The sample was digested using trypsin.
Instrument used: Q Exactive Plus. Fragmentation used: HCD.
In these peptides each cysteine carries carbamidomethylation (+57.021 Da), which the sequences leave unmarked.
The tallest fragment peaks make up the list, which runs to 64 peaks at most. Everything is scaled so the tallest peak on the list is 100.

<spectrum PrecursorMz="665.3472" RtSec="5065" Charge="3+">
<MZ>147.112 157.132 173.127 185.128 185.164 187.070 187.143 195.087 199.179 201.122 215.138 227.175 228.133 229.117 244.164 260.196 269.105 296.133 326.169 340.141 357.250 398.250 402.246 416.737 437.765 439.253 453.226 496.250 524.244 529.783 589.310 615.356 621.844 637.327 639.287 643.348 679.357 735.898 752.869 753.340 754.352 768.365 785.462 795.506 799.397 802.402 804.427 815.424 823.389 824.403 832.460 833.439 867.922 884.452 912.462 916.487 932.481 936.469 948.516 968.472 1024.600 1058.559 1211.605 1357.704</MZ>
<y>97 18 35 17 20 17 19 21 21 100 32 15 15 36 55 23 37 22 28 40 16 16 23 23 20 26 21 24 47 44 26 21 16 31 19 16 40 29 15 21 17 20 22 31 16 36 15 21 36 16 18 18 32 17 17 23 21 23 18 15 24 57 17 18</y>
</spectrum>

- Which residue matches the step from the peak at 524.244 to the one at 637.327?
  The spacing of 113.083 matches leucine or isoleucine (L/I), whose residue mass is 113.084.

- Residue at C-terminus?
  The residue is lysine (K).

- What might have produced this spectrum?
  DLTGHIDALPEGREVMLK
Match confidence: 90%
Alternatives: -

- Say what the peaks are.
  147.112  y(1)
260.196  y(2)
832.460  y(7)
416.737  y(7)++
1058.559  y(9)
529.783  y(9)++
621.844  y(11)++
1357.704  y(12)
679.357  y(12)++
735.898  y(13)++
804.427  y(14)++
589.310  y(16)+++
229.117  b(2)
524.244  b(5)
637.327  b(6)
823.389  b(8)
936.469  b(9)
752.869  b(14)++
802.402  b(15)++
867.922  b(16)++
201.122  a(2)
496.250  a(5)
157.132  int(AL-CO)
185.128  int(AL)
187.070  int(DA)
187.143  int(LT-CO)
195.087  int(GH)
215.138  int(LT)
296.133  int(TGH)